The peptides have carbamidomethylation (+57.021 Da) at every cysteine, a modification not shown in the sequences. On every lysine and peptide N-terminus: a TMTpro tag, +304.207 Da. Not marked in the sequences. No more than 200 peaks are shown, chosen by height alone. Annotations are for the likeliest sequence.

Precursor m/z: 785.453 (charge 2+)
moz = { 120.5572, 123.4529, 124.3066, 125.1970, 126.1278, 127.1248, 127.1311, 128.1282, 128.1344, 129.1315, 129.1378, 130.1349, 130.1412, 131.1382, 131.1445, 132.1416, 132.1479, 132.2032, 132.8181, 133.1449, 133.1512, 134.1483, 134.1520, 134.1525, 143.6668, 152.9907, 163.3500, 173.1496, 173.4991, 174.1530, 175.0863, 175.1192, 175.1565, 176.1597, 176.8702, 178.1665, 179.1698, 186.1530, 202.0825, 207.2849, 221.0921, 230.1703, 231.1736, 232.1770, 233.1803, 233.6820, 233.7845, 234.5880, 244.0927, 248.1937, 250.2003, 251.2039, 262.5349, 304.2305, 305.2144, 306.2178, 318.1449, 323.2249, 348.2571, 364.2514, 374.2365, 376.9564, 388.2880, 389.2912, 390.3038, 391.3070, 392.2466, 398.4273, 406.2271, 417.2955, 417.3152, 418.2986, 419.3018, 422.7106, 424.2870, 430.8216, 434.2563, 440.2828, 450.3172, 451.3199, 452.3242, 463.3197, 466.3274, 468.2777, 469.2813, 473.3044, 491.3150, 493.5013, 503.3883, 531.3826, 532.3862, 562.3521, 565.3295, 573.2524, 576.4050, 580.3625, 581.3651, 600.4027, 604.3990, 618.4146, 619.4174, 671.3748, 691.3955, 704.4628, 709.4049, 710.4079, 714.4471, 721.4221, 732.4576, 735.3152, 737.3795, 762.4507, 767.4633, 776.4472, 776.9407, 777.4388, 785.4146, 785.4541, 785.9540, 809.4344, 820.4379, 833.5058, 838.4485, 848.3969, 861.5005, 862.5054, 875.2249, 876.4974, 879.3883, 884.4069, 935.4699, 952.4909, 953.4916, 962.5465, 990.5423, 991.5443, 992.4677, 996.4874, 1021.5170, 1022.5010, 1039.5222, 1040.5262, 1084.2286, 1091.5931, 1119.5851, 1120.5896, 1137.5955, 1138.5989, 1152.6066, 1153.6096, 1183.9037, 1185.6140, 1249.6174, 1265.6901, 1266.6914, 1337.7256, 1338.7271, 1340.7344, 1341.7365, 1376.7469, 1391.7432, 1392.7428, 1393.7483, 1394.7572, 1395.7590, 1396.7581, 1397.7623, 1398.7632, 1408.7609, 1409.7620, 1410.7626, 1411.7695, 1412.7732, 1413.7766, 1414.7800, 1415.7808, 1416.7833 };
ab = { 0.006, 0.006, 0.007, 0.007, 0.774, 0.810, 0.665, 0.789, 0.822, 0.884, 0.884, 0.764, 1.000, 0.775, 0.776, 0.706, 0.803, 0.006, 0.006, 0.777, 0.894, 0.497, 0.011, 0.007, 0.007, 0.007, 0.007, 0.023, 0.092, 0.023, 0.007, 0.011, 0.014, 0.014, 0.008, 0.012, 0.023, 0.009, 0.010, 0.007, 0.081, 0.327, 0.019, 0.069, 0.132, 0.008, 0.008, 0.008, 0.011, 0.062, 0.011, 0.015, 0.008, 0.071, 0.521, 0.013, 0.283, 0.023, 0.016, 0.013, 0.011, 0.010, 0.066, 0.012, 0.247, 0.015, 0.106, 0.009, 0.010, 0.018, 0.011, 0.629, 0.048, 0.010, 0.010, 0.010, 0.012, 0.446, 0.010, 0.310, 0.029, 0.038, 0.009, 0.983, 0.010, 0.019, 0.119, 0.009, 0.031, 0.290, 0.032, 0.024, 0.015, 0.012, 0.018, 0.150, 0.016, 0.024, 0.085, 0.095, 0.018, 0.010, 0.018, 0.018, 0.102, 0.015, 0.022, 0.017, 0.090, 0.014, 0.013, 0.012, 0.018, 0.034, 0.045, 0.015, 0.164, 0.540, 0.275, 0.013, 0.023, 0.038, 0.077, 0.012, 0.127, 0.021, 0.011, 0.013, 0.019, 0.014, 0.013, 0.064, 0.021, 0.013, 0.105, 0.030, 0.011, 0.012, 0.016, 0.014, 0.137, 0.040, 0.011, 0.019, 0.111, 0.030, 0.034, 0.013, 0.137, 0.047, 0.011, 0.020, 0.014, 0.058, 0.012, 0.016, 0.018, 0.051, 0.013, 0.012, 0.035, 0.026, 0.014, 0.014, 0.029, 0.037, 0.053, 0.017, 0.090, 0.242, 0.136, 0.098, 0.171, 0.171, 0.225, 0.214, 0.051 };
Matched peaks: 451.32 -> y1 +K; 580.36 -> y2 +E; 709.40 -> y3 +E; 838.45 -> y4 +E; 952.49 -> y5 +N; 1039.52 -> y6 +S; 1152.61 -> y7 +L; 418.30 -> b1 +L; 531.38 -> b2 +L; 618.41 -> b3 +S; 732.46 -> b4 +N; 861.50 -> b5 +E; 990.54 -> b6 +E; 1119.59 -> b7 +E; 562.35 -> y2-H2O; 691.40 -> y3-H2O; 820.44 -> y4-H2O; 935.47 -> y5-NH3; 1021.52 -> y6-H2O; 1022.50 -> y6-NH3; 600.40 -> b3-H2O; 714.45 -> b4-H2O; 390.30 -> a1; 503.39 -> a2; 704.46 -> a4; 833.51 -> a5; 962.55 -> a6; 1091.59 -> a7; 776.45 -> precursor-H2O++; 776.94 -> precursor-NH3++; 785.45 -> precursor++; 305.21 -> tag ion; 126.13 -> reporter ion; 127.12 -> reporter ion; 127.13 -> reporter ion; 128.13 -> reporter ion; 128.13 -> reporter ion; 129.13 -> reporter ion; 129.14 -> reporter ion; 130.13 -> reporter ion; 130.14 -> reporter ion; 131.14 -> reporter ion; 131.14 -> reporter ion; 132.14 -> reporter ion; 132.15 -> reporter ion; 133.14 -> reporter ion; 133.15 -> reporter ion; 134.15 -> reporter ion; 134.15 -> reporter ion; 134.15 -> reporter ion; 306.22 -> tag ion isotope; 391.31 -> a1 isotope; 419.30 -> b1 isotope; 452.32 -> y1 isotope; 532.39 -> b2 isotope; 581.37 -> y2 isotope; 619.42 -> b3 isotope; 710.41 -> y3 isotope; 777.44 -> precursor-NH3++ isotope; 785.95 -> precursor++ isotope; 862.51 -> b5 isotope; 953.49 -> y5 isotope; 991.54 -> b6 isotope; 1040.53 -> y6 isotope; 1120.59 -> b7 isotope; 1153.61 -> y7 isotope
Top candidate: LLSNEEEK 99%
Mods: only the fixed ones | Theoretical neutral mass: 1568.8907 Da | Explained intensity: 75% | Bond coverage: 7 of 7 | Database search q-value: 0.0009 | Species: Rattus norvegicus | Neutral mass: 1568.891 Da | Order taken from the database: none

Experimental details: The analysed material came from Rattus norvegicus. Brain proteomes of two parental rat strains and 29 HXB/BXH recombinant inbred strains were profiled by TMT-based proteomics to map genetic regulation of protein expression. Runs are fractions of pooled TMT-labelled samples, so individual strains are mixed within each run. The sample: material: whole brain. Digestion was done with trypsin. Mass spectrometer Orbitrap Fusion, fragmentation HCD.